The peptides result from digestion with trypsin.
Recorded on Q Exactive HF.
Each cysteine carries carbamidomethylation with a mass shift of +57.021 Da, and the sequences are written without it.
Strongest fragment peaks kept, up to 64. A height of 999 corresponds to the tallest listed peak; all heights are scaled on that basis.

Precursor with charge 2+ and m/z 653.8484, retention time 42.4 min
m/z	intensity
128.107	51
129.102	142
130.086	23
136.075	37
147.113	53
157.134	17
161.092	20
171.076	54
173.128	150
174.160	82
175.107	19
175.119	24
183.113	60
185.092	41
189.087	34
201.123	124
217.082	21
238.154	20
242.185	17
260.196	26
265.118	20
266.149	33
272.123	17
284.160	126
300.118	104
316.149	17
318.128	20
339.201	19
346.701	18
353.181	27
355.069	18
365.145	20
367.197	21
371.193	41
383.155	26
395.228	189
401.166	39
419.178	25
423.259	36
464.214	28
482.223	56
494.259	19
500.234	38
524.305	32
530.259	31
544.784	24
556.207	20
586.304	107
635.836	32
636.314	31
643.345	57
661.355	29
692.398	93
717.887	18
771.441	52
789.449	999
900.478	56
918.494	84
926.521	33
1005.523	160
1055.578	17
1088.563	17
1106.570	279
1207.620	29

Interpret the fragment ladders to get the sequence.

With m/z 653.8484 and charge 2+, the precursor has a neutral mass of 1305.682 Da.

y series, read from the C-terminus, beginning at water plus a proton (19.018):
y1 147.113: +128.095 = K
y2 260.196: +113.083 = L/I
y3 423.259: +163.063 = Y
y4 524.305: +101.046 = T
y6 692.398: +168.093 = perhaps A + P (order unknown)
y7 789.449: +97.051 = P
y8 918.494: +129.045 = E
y9 1005.523: +87.029 = S
y10 1106.570: +101.047 = T
y11 1207.620: +101.050 = T
Spacing between the final y ion and MH+: 99.07 = V

That gives VTTSEP(168.093 Da)TYLK; these steps do not settle the rest. Read L as L or I.

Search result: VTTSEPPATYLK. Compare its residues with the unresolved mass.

- PA: calculated 168.090, observed 168.093
Whole peptide: calculated 1305.682 Da, measured 1305.682.

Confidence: 0.99
Identified fragments:
129.10 y1-18
130.09 y1-17
136.08 immonium Y
147.11 y1
161.09 internal TS-28
171.08 internal TS-18
173.13 a2
183.11 b2-18
189.09 internal TS
201.12 b2
217.08 internal SE
242.19 y2-18
260.20 y2
265.12 internal TY
266.15 internal PPA
284.16 b3-18
300.12 internal TSE-18
318.13 internal TSE
346.70 y6^2
367.20 internal PPAT
371.19 b4-18
395.23 y7^2
419.18 internal TTSE
423.26 y3
494.26 y9-18^2
500.23 b5-18
524.31 y4
530.26 internal PPATY
544.78 y10-18^2
643.35 internal PPATYL
692.40 y6
771.44 y7-18
789.45 y7
900.48 y8-18
918.49 y8
1005.52 y9
1088.56 y10-18
1106.57 y10
1207.62 y11